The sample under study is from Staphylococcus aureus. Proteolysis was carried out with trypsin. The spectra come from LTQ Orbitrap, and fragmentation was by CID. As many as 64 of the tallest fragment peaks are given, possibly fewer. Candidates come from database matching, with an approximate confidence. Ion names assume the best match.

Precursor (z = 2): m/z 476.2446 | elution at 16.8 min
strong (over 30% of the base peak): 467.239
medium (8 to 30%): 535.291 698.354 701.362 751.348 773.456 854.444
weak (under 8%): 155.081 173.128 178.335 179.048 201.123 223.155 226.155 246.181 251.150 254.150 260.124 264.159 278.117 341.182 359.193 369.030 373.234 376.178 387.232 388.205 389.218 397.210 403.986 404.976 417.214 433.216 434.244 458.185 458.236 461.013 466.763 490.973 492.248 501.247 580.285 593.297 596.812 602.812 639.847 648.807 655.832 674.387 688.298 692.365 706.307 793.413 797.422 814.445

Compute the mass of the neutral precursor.
The calculation (m/z − 1.00728) × 2 returns 950.475 Da.

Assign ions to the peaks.
173.128 = TV-CO internal | 201.123 = TV internal | 246.181 = y2 | 260.124 = b3 | 341.182 = b4-H2O | 359.193 = b4 | 388.205 = y7-H2O++ | 397.210 = y7++ | 467.239 = precursor-H2O++ | 492.248 = y4 | 593.297 = y5 | 688.298 = b7-H2O | 692.365 = y6 | 706.307 = b7 | 793.413 = y7

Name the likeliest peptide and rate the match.
  TGTVTMDVK (confidence 99%)